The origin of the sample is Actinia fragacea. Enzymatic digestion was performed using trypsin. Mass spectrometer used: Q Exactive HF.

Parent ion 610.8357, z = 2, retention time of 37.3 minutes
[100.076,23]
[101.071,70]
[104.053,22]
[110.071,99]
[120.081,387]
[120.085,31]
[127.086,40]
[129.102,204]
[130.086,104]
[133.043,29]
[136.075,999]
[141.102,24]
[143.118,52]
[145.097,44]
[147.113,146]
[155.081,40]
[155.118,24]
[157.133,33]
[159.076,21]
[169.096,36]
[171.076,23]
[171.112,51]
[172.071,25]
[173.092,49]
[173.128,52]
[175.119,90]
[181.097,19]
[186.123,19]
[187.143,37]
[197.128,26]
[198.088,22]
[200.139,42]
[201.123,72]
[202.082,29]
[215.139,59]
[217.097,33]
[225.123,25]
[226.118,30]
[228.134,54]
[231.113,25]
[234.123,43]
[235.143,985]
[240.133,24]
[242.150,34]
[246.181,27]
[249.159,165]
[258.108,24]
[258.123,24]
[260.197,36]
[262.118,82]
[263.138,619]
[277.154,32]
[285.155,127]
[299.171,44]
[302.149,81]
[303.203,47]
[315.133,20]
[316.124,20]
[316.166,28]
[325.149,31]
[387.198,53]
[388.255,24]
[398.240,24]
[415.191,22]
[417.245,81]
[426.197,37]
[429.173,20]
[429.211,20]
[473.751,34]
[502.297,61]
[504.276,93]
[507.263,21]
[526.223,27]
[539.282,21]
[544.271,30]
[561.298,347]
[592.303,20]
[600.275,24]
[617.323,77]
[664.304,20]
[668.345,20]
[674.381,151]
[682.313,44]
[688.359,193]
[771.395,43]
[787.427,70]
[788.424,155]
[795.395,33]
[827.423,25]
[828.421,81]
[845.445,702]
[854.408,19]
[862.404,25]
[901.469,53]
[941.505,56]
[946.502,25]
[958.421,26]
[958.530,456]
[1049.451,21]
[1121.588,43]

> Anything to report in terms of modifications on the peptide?
Negative.

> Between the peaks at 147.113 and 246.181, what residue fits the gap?
The step is 99.068; valine (V) has residue mass 99.068 and matches it.

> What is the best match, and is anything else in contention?
#1 VYIGNLGSNGVK [secure]

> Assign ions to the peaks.
129.10 (y1-H2O+), 130.09 (y1-NH3+), 136.08 (immonium Y), 143.12 (IG-CO internal), 147.11 (y1+), 171.11 (IG internal), 172.07 (GN internal), 200.14 (NL-CO internal), 202.08 (SN internal), 228.13 (NL internal), 235.14 (a2+), 246.18 (y2+), 249.16 (YI-CO internal), 263.14 (b2+), 277.15 (YI internal), 285.16 (IGN internal), 303.20 (y3+), 316.12 (GSNG internal), 398.24 (IGNL internal), 417.25 (y4+), 504.28 (y5+), 544.27 (y6-NH3+), 561.30 (y6+), 674.38 (y7+), 771.40 (y8-NH3+), 788.42 (y8+), 828.42 (y9-NH3+), 845.45 (y9+), 941.51 (y10-NH3+), 958.53 (y10+), 1121.59 (y11+)

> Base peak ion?
The ion observed at m/z 136.075 is immonium Y. It represents the immonium ion of tyrosine.